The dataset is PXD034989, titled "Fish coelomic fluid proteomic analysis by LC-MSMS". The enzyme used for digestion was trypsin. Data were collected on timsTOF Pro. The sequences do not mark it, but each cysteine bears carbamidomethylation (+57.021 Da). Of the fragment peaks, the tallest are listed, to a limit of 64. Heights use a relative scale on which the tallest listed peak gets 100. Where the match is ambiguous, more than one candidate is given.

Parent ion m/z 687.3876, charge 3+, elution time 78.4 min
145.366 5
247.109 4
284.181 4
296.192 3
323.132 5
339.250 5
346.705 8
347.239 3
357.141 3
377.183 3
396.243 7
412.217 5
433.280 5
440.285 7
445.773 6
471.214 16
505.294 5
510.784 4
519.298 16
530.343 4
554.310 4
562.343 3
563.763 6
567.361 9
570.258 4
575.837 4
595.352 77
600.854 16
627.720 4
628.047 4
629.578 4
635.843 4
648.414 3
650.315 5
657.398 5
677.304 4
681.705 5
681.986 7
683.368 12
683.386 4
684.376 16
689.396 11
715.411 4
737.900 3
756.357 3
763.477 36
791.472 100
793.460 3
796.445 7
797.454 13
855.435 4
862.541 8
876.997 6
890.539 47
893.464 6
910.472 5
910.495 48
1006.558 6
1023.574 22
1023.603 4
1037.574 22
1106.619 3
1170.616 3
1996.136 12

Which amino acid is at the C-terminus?
Lysine [K].

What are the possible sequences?
DLRPIPVVM[Oxidation]INLNEPVPK
ID confidence: 99%
Other candidates: -

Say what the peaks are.
int(VM[Oxidation]) at 247.109 | int(PVV) at 296.192 | b6++ at 346.705 | b7++ at 396.243 | y4 at 440.285 | b8++ at 445.773 | int(NLNE) at 471.214 | b9-NH3++ at 510.784 | b9++ at 519.298 | a5 at 567.361 | b10++ at 575.837 | b5 at 595.352 | parent-NH3+++ at 681.705 | y6 at 683.368 | b12++ at 689.396 | b13-NH3++ at 737.900 | a7 at 763.477 | b7 at 791.472 | y7 at 796.445 | a8 at 862.541 | b8 at 890.539 | y8-NH3 at 893.464 | y8 at 910.495 | y9-NH3 at 1006.558 | y9 at 1023.574 | b9 at 1037.574 | y10-CH4SO at 1106.619 | y10 at 1170.616

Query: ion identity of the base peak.
The ion b7 accounts for m/z 791.472: the first 7 residues (DLRPIPV), charge 1+.

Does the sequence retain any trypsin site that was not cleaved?
There are none.